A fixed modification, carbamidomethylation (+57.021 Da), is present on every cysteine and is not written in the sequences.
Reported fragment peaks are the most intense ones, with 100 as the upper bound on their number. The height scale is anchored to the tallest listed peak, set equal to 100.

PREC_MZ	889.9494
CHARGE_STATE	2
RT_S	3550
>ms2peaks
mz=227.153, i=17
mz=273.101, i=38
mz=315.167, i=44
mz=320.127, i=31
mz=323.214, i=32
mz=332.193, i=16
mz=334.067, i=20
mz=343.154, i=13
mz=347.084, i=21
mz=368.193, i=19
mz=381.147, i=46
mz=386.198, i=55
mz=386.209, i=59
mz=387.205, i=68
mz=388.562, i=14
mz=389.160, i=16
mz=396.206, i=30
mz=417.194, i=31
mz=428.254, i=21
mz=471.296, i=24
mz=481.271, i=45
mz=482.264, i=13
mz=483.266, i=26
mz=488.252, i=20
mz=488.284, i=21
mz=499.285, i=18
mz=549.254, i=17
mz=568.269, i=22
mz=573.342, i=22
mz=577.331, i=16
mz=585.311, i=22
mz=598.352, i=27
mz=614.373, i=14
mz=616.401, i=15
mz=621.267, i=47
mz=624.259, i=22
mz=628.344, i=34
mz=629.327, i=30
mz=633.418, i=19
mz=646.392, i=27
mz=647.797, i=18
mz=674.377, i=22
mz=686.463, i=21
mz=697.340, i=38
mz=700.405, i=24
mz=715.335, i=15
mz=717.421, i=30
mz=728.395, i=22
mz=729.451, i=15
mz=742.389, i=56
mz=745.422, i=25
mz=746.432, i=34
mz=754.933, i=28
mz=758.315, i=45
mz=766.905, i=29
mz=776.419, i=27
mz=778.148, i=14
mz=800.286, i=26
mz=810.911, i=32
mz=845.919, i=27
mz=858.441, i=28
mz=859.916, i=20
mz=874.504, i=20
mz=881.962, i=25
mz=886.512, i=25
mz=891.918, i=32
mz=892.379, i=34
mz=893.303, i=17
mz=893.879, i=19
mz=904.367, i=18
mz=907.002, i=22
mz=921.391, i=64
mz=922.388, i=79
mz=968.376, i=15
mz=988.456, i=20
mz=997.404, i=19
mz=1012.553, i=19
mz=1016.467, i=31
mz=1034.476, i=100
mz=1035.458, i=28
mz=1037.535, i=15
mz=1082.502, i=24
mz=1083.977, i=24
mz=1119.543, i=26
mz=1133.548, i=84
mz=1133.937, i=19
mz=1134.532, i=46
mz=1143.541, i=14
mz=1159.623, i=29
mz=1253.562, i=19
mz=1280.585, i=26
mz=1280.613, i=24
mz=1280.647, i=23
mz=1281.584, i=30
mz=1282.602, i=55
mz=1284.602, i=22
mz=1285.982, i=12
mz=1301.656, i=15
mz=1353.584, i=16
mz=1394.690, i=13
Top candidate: ASNLIFVLYHCENAK (99%)
PTMs: only the fixed ones
Share of listed intensity explained: 33%
Backbone bonds with an ion: 9 of 14
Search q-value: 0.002
Species: Homo sapiens
Observed mass: 1777.884 Da
Peak labels: 315.167 = y3-NH3, 332.193 = y3, 368.193 = b4-H2O, 386.209 = b4, 428.254 = internal SNLI, 471.296 = a5, 481.271 = b5-H2O, 482.264 = b5-NH3, 488.284 = internal NLIF, 499.285 = b5, 621.267 = y5, 628.344 = b6-H2O, 629.327 = b6-NH3, 697.340 = y11 2+, 728.395 = b7-NH3, 745.422 = b7, 758.315 = y6, 810.911 = y13 2+, 845.919 = y14-NH3 2+, 904.367 = y7-NH3, 921.391 = y7, 1016.467 = y8-H2O, 1034.476 = y8, 1133.548 = y9, 1280.613 = y10, 1301.656 = b11-NH3

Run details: Derived from Homo sapiens. Sample details: material: esophagogastric junction tissue. The peptides come from proteins digested with trypsin. Tandem mass spectra were obtained on autoflex.